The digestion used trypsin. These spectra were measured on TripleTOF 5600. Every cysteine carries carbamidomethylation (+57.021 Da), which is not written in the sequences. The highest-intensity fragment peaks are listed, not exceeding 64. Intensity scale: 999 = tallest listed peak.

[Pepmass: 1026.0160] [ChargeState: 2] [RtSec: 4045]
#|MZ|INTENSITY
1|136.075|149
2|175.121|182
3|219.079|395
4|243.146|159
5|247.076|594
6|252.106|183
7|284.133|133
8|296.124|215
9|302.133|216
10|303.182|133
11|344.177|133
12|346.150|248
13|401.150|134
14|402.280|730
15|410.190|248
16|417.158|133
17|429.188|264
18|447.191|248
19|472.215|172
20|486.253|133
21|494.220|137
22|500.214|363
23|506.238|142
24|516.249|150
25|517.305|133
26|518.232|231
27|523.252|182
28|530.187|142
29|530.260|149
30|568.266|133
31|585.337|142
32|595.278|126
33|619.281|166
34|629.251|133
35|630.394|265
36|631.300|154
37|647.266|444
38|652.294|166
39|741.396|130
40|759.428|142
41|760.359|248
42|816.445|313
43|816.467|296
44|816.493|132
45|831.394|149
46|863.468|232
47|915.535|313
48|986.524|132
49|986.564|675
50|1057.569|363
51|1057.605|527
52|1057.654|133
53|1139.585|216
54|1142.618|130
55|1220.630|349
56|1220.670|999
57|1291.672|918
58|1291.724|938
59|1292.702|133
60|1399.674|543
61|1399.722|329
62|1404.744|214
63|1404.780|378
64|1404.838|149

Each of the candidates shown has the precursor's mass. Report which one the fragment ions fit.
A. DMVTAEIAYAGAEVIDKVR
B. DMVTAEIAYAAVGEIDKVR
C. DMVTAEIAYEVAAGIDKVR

B (DMVTAEIAYAAVGEIDKVR). Totals of matched b and y ions: 15 for A, 18 for B and 14 for C.

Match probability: 0.90
Assignments:
m/z 175.12: y_1 +R
m/z 402.28: y_3 +KV
m/z 517.31: y_4 +D
m/z 630.39: y_5 +I
m/z 759.43: y_6 +E
m/z 816.47: y_7 +G
m/z 915.54: y_8 +V
m/z 986.56: y_9 +A
m/z 1057.61: y_10 +A
m/z 1220.67: y_11 +Y
m/z 1291.72: y_12 +A
m/z 1404.78: y_13 +I
m/z 247.08: b_2 +DM
m/z 447.19: b_4 +VT
m/z 518.23: b_5 +A
m/z 647.27: b_6 +E
m/z 760.36: b_7 +I
m/z 831.39: b_8 +A
m/z 429.19: b_4-H2O
m/z 500.21: b_5-H2O
m/z 629.25: b_6-H2O
m/z 219.08: a_2
m/z 619.28: a_6
m/z 136.08: imm(Y)